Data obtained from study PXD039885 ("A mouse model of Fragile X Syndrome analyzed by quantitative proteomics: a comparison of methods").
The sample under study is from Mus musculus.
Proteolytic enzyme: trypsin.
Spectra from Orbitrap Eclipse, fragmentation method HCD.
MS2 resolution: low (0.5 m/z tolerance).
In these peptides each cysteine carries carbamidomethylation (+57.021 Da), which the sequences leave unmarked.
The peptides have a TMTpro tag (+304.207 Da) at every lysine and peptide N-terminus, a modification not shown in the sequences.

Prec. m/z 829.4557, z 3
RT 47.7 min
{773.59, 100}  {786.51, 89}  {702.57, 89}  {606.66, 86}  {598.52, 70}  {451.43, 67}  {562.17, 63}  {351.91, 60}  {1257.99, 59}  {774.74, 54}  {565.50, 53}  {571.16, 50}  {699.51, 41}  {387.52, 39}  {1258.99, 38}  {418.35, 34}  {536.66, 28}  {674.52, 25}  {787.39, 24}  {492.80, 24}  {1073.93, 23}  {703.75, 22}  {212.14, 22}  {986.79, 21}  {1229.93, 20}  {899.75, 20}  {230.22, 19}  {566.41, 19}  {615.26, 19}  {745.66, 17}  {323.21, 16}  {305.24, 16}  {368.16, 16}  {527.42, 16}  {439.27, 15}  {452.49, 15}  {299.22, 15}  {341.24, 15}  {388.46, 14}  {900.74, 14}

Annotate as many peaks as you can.
  773.59 b_4
  786.51 y_4
  702.57 b_3
  606.66 b_9-H2O 2+
  598.52 y_2
  451.43 y_1
  351.91 b_3 2+
  1257.99 y_9
  774.74 b_4 M+1
  565.50 b_2
  699.51 y_3
  387.52 b_4 2+
  1258.99 y_9 M+1
  418.35 b_1
  536.66 b_7 2+
  674.52 a_3
  787.39 y_4 M+1
  492.80 b_6 2+
  1073.93 y_7
  703.75 b_3 M+1
  986.79 y_6
  1229.93 b_9
  899.75 y_5
  566.41 b_2 M+1
  615.26 b_9 2+
  745.66 a_4
  452.49 y_1 M+1
  900.74 y_5 M+1

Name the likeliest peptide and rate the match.
IFHAPNSSAPSSSLSTFK - firm, 99%

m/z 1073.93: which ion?
The signal at m/z 1073.93 corresponds to y_7, namely the last 7 residues (SSLSTFK), charge 1+.

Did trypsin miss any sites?
No missed sites.

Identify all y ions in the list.
y1, y2, y3, y4, y5, y6, y7 and y9.